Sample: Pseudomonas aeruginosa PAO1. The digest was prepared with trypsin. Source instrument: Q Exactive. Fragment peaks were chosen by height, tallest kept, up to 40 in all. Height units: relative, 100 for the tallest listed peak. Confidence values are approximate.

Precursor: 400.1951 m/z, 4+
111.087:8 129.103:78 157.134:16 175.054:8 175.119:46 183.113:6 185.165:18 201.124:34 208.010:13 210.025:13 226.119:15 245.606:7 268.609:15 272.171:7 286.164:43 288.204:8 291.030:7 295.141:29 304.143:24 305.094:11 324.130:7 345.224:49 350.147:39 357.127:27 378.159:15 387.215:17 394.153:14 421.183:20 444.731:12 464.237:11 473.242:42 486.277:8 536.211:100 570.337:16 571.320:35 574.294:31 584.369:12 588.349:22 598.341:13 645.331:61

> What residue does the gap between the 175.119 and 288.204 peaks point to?
Observed difference: 113.085. Matching residue: leucine or isoleucine (L/I). Residue mass: 113.084.

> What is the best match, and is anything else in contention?
ETHADVGDKANDGLR [0.99]

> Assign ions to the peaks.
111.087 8 ?
129.103 78 ?
157.134 16 ?
175.054 8 ?
175.119 46 y1
183.113 6 ?
185.165 18 ?
201.124 34 ?
208.010 13 ?
210.025 13 ?
226.119 15 ?
245.606 7 ?
268.609 15 b5-H2O++
272.171 7 ?
286.164 43 ?
288.204 8 y2
291.030 7 ?
295.141 29 ?
304.143 24 ?
305.094 11 ?
324.130 7 int(HAD)
345.224 49 y3
350.147 39 b3-H2O
357.127 27 ?
378.159 15 ?
387.215 17 y7++
394.153 14 ?
421.183 20 b4-H2O
444.731 12 y8++
464.237 11 y9-H2O++
473.242 42 y9++
486.277 8 ?
536.211 100 b5-H2O
570.337 16 ?
571.320 35 ?
574.294 31 y5
584.369 12 ?
588.349 22 ?
598.341 13 ?
645.331 61 y6